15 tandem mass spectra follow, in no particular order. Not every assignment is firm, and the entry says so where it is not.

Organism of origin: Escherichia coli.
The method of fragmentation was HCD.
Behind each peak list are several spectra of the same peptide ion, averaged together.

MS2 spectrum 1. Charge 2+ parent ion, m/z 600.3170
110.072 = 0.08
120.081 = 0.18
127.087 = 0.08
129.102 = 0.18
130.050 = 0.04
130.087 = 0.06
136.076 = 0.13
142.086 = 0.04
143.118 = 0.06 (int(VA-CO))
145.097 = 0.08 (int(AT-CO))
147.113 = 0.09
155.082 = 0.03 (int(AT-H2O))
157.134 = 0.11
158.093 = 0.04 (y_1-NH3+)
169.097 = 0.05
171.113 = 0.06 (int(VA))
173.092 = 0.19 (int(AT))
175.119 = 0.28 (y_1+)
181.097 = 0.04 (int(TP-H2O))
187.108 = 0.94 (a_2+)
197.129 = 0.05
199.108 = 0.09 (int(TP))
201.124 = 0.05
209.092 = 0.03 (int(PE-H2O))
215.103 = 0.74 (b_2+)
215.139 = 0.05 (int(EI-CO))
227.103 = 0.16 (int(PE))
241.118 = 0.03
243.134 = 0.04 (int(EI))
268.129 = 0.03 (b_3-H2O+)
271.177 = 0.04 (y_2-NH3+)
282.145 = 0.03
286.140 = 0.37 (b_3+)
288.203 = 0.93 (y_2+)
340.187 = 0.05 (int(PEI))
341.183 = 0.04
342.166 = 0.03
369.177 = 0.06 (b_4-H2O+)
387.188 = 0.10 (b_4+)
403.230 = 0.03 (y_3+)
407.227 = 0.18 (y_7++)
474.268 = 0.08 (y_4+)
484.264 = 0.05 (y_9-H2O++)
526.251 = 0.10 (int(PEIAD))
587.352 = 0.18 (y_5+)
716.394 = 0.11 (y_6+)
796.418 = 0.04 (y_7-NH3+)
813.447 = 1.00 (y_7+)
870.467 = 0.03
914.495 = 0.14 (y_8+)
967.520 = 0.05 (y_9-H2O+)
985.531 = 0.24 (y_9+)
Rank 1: DVATPEIADIR (almost certain, 99%)
Matched intensity: 83%; Residues the ladder does not order: D1-V2

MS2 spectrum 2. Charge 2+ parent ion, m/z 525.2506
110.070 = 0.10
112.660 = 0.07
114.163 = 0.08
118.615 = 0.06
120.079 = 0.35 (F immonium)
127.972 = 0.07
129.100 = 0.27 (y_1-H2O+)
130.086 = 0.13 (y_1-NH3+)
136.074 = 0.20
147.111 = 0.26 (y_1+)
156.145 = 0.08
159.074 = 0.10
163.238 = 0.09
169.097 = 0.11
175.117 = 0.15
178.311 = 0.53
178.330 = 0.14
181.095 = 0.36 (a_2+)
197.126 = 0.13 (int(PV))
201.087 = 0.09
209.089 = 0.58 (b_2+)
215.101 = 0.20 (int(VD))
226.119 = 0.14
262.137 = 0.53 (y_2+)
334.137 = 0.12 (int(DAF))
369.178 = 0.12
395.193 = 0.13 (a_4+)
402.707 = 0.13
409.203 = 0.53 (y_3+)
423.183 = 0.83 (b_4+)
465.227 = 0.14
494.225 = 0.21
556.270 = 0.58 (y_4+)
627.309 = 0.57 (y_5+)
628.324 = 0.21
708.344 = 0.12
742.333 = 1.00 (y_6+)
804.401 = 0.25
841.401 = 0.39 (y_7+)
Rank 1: E[Glu->pyro-Glu]PVDAFFDK (almost certain, 99%)
Matched intensity: 68%; Organism: Escherichia coli; Residues the ladder does not order: E1-P2

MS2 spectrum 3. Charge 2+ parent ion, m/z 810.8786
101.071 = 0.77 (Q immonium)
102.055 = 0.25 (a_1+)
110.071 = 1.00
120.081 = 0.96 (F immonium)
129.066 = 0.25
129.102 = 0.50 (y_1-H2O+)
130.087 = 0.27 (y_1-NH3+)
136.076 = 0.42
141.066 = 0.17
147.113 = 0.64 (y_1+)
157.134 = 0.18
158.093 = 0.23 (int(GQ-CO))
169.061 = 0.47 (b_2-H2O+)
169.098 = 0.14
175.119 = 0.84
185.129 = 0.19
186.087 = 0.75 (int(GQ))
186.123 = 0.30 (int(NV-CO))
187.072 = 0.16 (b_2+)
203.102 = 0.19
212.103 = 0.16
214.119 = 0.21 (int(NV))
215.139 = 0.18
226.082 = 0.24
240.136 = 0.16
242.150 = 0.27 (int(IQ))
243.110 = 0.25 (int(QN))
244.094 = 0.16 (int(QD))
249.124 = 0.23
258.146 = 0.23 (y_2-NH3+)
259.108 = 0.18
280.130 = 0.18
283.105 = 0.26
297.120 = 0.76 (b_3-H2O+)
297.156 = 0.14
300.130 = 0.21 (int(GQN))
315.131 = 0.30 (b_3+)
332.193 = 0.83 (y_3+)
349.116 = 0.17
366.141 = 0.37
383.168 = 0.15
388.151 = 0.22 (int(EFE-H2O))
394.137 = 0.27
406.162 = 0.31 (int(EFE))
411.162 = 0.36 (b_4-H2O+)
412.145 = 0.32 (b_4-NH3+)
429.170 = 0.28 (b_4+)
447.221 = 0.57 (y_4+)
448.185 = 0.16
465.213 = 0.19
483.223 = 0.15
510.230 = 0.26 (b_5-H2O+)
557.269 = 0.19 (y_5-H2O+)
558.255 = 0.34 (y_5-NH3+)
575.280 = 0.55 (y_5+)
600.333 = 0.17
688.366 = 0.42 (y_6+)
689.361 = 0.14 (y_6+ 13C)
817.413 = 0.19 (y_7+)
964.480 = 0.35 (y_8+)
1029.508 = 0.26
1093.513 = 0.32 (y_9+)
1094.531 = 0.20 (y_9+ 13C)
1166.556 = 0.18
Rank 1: EGQNVEFEIQDGQK (almost certain, 99%)
Matched intensity: 65%; Organism: Escherichia coli; Residues the ladder does not order: E1-G2, G12-Q13

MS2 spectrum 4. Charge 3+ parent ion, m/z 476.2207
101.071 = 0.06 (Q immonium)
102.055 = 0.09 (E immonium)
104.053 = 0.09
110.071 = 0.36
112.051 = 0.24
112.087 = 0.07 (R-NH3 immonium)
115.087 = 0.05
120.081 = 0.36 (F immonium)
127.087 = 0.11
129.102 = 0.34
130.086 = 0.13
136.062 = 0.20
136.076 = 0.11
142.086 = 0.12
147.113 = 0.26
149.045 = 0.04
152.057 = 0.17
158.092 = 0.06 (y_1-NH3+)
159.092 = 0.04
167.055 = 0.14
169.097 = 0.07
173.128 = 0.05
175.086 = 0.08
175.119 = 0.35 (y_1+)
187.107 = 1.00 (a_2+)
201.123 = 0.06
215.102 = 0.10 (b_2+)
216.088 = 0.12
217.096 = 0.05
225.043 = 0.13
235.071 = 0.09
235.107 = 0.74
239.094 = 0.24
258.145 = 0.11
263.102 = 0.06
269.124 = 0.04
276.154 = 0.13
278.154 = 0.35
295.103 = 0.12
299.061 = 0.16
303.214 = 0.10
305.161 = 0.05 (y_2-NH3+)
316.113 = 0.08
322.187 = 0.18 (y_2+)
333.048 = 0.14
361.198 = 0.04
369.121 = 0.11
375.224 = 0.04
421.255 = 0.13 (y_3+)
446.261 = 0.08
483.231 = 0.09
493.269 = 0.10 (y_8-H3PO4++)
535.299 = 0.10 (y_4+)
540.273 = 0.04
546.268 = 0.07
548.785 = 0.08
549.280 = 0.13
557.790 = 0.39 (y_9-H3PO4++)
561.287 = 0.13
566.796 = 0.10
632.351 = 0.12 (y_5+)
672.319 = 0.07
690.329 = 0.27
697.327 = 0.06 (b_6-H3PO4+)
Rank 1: DVERQS[Phospho]PNVFR (almost certain, 99%)
Matched intensity: 33%; Organism: Escherichia coli; Residues the ladder does not order: D1-V2, E3-S6

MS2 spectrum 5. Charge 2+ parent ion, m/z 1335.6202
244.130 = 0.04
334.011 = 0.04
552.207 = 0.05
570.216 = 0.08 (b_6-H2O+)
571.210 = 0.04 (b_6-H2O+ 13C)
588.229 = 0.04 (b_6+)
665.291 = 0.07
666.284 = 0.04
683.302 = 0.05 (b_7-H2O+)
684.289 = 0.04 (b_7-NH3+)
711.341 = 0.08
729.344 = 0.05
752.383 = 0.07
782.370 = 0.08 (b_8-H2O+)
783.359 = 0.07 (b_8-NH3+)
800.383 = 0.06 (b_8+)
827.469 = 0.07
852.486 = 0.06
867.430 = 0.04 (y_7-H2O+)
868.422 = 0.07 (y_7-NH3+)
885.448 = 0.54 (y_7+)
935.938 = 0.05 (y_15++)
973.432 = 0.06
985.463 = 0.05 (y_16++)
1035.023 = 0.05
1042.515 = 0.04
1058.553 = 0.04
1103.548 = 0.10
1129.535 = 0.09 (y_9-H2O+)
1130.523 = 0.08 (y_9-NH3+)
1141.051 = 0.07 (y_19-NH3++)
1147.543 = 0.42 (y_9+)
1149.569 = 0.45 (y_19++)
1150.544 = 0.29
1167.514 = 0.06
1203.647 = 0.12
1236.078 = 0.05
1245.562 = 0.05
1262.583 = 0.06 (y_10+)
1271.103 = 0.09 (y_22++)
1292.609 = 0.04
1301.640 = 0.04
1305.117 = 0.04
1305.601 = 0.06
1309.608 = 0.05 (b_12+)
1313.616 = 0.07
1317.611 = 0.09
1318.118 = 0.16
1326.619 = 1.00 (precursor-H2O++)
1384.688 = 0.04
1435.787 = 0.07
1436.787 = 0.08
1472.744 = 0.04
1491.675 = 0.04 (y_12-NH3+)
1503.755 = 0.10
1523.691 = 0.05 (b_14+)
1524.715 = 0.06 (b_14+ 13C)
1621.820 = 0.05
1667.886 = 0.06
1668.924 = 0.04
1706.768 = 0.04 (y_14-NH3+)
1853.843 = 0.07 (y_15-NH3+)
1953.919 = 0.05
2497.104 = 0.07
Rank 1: EAGDNTIVFTNFVDFDSSWGHRR (highly likely, 90%)
Matched intensity: 60%; Organism: Escherichia coli; Residues the ladder does not order: A2-D4, N5-T6, F9-F12, F15-D16, S17-R23

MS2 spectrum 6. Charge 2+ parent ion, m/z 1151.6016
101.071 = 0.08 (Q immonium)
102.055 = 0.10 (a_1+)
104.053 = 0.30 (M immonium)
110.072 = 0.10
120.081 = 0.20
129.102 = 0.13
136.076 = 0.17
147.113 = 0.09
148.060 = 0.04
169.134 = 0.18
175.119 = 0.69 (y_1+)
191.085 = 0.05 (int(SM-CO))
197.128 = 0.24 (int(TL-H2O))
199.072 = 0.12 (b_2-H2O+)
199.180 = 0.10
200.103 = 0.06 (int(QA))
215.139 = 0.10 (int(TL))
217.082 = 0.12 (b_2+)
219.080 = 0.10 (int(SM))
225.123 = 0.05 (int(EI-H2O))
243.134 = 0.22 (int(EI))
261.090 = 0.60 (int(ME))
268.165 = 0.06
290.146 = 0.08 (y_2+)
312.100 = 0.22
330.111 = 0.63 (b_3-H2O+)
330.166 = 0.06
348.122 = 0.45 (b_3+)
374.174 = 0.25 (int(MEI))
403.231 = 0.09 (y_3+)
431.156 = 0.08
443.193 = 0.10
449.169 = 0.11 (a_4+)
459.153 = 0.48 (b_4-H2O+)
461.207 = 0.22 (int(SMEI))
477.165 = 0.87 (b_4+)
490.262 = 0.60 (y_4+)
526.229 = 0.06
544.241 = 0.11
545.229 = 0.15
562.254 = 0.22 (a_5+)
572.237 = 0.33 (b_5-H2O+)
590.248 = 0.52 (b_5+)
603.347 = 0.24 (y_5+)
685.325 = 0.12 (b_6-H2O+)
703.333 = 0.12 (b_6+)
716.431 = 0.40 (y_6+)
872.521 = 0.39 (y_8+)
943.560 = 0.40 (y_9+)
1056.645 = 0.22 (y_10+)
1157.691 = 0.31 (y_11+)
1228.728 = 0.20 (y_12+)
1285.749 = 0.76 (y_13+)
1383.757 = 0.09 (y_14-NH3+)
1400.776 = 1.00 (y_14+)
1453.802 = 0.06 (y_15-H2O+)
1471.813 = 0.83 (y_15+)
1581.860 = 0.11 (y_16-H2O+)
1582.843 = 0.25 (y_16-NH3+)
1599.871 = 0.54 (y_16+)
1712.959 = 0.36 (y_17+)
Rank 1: ESMEIIQAN[Deamidated]GATLAGVLISLDR (almost certain, 99%)
Matched intensity: 88%; Organism: Escherichia coli; Residues the ladder does not order: E1-S2, G15-V16

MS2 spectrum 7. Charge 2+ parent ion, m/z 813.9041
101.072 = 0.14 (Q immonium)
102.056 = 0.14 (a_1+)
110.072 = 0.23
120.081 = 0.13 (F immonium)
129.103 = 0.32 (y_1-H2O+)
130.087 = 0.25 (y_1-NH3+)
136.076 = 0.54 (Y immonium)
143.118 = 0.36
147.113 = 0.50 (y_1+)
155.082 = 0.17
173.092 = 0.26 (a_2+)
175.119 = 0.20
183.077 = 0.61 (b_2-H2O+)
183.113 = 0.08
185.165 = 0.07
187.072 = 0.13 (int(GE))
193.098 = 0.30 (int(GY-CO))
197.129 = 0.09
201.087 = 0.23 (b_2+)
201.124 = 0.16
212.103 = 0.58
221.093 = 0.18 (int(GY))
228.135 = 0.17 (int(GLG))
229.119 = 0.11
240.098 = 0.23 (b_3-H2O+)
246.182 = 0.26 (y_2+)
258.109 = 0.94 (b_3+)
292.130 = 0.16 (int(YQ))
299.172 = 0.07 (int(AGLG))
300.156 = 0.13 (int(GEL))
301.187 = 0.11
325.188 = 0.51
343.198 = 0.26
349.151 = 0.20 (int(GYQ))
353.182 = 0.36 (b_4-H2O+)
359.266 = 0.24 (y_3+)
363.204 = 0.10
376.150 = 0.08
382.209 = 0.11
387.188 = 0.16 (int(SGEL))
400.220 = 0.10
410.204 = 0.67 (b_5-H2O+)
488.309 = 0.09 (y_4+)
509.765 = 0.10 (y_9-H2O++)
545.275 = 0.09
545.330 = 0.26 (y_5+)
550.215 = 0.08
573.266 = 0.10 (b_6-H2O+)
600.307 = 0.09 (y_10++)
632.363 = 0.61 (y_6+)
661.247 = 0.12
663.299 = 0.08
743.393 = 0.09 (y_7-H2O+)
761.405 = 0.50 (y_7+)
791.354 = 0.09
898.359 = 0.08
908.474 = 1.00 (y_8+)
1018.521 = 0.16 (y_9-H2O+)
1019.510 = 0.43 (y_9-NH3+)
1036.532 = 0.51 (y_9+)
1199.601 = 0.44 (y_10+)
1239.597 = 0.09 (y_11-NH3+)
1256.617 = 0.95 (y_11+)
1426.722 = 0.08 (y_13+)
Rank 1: EAGLGYQFESGELVK (almost certain, 99%)
Matched intensity: 77%; Residues the ladder does not order: E1-A2

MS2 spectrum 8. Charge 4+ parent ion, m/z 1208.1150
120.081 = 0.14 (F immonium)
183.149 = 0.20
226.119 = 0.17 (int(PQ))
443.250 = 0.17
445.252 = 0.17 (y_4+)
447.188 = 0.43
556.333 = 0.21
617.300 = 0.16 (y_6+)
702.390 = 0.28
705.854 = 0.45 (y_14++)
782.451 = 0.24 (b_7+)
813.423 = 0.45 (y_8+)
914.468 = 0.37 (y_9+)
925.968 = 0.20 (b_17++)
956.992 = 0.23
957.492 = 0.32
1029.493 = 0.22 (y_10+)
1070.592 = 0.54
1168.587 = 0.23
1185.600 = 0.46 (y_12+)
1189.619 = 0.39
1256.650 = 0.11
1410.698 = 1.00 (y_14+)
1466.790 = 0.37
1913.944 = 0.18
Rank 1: DNVLLARPDASEQELQAALDNAWVSEFLPLLPQGVDTPVGDQAAR (about even, 60%)

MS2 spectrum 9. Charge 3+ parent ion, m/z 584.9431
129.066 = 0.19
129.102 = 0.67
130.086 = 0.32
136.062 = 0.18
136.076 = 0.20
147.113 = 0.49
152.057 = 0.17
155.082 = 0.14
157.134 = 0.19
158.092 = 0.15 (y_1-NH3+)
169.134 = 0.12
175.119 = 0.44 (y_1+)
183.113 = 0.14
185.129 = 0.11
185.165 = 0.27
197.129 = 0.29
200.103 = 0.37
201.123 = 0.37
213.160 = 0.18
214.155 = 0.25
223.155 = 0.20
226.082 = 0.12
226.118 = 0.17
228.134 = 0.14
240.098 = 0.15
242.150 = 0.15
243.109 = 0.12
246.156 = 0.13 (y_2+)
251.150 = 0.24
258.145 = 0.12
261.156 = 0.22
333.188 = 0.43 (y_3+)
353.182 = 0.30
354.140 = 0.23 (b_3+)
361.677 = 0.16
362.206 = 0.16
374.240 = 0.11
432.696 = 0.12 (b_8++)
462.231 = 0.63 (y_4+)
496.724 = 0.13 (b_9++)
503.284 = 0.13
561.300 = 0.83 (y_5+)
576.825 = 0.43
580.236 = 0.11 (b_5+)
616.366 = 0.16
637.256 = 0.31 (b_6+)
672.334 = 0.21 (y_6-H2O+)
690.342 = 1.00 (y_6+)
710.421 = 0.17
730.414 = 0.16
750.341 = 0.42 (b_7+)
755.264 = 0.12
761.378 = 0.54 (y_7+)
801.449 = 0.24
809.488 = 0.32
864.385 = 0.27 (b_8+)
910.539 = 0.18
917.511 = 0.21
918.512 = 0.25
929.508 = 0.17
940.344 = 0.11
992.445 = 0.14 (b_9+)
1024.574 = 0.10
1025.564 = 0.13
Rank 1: DTHPEGLNQAEVESAR (almost certain, 99%)
Matched intensity: 38%; Organism: Escherichia coli; Residues the ladder does not order: D1-H3, P4-E5

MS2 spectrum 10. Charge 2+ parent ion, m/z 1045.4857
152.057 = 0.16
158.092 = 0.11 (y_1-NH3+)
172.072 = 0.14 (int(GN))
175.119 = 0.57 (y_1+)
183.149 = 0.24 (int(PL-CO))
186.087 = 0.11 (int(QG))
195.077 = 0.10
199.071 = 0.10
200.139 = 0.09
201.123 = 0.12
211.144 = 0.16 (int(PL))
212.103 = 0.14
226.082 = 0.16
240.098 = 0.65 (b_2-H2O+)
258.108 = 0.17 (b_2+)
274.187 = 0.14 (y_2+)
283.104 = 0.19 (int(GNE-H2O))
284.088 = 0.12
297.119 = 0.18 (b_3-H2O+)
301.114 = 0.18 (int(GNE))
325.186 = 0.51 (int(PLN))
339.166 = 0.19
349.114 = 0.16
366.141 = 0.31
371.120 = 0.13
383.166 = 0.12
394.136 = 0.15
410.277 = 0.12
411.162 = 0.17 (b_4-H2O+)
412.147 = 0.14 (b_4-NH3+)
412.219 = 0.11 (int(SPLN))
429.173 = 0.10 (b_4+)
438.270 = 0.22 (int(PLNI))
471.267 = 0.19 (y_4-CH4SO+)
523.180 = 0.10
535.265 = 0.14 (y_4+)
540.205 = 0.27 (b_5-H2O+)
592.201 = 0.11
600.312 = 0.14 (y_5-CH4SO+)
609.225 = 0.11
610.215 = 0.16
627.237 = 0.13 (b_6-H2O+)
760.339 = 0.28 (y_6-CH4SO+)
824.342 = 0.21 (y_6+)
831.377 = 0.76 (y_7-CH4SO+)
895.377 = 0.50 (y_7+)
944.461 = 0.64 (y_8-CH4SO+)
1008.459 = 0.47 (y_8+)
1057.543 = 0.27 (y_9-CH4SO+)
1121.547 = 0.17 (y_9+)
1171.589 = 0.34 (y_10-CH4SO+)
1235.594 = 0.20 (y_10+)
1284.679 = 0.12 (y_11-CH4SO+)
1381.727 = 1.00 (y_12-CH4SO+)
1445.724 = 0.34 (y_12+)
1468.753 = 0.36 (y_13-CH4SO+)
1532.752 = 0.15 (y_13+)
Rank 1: EQGNESPLNIIAC[Carbamidomethyl]ENM[Oxidation]VR (almost certain, 99%)
Matched intensity: 80%; Organism: Escherichia coli; Residues the ladder does not order: E1-Q2, G3-N4, P7-L8, C13-E14, N15-M16

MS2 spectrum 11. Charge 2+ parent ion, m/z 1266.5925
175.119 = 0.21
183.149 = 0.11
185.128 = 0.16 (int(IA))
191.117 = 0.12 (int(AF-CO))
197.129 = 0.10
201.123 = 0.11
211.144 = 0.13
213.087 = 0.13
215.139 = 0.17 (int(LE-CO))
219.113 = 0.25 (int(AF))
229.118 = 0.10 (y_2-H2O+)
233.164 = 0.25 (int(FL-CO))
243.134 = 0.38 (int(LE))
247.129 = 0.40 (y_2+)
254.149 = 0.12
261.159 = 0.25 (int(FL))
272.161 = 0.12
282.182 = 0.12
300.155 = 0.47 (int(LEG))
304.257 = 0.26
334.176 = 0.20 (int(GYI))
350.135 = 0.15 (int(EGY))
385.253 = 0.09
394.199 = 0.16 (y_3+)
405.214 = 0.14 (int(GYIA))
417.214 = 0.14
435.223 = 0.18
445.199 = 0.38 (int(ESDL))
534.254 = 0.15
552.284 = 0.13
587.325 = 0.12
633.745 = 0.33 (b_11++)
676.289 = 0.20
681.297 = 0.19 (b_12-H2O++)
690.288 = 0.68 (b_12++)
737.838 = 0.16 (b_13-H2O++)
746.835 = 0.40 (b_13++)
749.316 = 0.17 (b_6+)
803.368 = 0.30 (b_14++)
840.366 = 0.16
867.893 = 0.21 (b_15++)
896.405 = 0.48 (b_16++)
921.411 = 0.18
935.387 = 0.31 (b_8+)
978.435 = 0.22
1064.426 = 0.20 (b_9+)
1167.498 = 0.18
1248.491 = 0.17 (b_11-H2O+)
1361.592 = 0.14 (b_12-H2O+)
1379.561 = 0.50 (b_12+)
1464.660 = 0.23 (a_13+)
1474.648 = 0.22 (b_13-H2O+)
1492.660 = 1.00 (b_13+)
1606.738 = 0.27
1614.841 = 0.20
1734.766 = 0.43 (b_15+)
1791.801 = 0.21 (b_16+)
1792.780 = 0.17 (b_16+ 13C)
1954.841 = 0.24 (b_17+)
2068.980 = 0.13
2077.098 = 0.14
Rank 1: EGDYQRADESDLILEGYIAFLD (almost certain, 99%)
Matched intensity: 73%; Organism: Escherichia coli; Residues the ladder does not order: E1-R6, A7-D8, S10-D11, I18-A19, L21-D22

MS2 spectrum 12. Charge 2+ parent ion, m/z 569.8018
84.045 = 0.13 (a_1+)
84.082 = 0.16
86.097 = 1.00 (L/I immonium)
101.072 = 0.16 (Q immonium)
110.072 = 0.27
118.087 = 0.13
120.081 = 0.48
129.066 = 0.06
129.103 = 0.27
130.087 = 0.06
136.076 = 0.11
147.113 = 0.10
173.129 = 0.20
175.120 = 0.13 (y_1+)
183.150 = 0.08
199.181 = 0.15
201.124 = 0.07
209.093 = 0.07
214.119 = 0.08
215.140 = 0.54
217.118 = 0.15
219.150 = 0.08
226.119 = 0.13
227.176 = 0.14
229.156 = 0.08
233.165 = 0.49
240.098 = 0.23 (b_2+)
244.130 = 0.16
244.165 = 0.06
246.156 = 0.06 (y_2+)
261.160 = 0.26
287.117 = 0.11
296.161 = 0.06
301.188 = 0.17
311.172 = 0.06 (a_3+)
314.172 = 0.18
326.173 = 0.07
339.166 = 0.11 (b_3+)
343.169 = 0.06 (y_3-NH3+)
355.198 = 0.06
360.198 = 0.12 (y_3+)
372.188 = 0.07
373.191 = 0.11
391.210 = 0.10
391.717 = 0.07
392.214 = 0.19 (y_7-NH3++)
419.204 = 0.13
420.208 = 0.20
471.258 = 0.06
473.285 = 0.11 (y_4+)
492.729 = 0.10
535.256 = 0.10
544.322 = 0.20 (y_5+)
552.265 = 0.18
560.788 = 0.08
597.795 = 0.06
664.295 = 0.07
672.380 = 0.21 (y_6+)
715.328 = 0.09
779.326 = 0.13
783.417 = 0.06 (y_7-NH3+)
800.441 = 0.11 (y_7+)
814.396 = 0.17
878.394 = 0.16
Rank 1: E[Glu->pyro-Glu]QVQQALNAR (almost certain, 99%)
Matched intensity: 30%; Organism: Escherichia coli; Residues the ladder does not order: E1-Q2

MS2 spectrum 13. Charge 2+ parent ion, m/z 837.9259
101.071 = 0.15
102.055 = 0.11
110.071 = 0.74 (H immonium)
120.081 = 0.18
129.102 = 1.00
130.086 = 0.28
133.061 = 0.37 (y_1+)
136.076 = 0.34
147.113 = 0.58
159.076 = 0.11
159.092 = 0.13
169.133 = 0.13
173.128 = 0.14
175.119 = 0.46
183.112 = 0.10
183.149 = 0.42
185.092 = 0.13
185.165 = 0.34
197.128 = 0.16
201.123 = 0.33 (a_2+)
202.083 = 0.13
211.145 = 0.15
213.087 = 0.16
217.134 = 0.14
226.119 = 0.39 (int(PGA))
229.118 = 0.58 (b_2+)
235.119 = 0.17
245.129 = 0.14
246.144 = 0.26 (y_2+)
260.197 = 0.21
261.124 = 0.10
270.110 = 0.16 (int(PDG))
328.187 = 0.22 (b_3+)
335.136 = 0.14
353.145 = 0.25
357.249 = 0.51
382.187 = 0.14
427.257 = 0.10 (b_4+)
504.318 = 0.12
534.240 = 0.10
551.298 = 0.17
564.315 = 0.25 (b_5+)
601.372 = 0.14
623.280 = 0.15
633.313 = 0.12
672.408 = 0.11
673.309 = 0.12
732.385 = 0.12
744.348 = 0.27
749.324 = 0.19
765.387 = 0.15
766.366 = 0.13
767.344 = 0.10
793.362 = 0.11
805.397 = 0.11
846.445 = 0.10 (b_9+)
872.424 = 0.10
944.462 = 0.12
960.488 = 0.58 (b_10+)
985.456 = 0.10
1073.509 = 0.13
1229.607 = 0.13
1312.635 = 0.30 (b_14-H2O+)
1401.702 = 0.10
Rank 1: DLVVHPGAGNPDGTVLN (almost certain, 99%)
Matched intensity: 31%; Organism: Escherichia coli; Residues the ladder does not order: D1-L2, P6-G9, P11-V15

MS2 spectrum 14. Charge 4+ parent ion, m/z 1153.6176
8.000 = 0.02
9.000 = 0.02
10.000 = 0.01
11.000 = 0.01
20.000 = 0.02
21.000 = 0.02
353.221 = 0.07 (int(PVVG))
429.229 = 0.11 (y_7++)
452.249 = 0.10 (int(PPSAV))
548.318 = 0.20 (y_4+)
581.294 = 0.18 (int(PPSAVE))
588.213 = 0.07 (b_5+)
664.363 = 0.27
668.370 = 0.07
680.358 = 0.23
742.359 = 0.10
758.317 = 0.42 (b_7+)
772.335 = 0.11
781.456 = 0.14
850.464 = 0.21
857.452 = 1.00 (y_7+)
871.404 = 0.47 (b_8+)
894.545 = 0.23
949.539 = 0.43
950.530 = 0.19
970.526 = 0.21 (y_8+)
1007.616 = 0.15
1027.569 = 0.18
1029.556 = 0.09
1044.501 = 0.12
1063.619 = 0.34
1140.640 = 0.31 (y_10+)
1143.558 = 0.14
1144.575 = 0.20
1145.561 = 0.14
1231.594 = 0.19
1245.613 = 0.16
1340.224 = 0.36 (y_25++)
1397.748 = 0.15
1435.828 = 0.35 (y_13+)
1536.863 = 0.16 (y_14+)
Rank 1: EAEEEVAIPPSAVEVIGVLPPVDSVTGYQVTPVVGIIPPDLPYR (about even, 60%)

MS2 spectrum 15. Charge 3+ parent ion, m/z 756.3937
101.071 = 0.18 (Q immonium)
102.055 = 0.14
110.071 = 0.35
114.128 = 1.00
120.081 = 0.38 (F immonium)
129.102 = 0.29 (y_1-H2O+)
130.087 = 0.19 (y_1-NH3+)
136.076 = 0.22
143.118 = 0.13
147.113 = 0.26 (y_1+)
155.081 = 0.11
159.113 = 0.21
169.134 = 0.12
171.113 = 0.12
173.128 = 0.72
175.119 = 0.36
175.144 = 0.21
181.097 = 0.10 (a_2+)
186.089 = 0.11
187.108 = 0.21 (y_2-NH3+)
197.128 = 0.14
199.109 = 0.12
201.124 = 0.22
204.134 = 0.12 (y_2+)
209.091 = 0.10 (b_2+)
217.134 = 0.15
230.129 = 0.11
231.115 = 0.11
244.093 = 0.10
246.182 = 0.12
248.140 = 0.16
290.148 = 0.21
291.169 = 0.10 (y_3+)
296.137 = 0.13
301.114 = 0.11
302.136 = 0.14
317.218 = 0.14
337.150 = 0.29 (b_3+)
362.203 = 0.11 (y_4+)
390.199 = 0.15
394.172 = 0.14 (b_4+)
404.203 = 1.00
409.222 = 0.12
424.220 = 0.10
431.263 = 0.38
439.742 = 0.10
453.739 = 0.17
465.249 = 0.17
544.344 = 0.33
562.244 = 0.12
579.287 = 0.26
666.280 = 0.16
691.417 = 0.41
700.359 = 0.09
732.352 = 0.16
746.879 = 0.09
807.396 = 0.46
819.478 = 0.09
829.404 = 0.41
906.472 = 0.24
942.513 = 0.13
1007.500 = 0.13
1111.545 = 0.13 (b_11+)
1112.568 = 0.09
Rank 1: E[Glu->pyro-Glu]PQGFVADATINTPNGVLVASGK (highly likely, 90%)
Matched intensity: 19%; Organism: Escherichia coli; Residues the ladder does not order: E1-P2, F5-I11, N12-V19